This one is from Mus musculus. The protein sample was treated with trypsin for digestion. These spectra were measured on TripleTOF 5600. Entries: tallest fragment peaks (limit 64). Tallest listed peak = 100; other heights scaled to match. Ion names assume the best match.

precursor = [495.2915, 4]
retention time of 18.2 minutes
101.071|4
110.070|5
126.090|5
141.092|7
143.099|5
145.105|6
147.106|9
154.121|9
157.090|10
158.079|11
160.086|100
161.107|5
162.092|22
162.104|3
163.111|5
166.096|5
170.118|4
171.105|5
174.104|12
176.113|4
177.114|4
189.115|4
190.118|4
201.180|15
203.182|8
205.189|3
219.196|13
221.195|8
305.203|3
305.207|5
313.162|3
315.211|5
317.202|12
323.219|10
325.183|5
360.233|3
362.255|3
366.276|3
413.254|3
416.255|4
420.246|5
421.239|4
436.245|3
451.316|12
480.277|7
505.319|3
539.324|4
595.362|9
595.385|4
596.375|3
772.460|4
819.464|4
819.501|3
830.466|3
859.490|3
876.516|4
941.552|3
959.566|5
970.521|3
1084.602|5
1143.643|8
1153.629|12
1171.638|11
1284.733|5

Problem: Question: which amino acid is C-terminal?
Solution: K = lysine.

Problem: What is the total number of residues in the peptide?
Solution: A total of 13 residues.

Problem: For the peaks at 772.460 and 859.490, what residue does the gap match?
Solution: A residue mass of 87.032, that of serine (S), matches the observed gap of 87.030.

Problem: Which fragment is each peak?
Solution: 101.071 (immonium Q) | 420.246 (b(1)) | 421.239 (b(5)-18(2+)) | 451.316 (y(1)) | 595.362 (y(3)) | 772.460 (b(4)) | 859.490 (b(5)) | 970.521 (b(6)-17) | 1084.602 (b(7)) | 1143.643 (a(8)) | 1153.629 (b(8)-18) | 1171.638 (b(8)) | 1284.733 (b(9))

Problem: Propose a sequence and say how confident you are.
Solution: [iTRAQ8plex]-DRPVSQPSLVGSK[iTRAQ8plex], probability 99%

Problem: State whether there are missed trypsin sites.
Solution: No.

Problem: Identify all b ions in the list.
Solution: b1, b4, b5, b7, b8 and b9.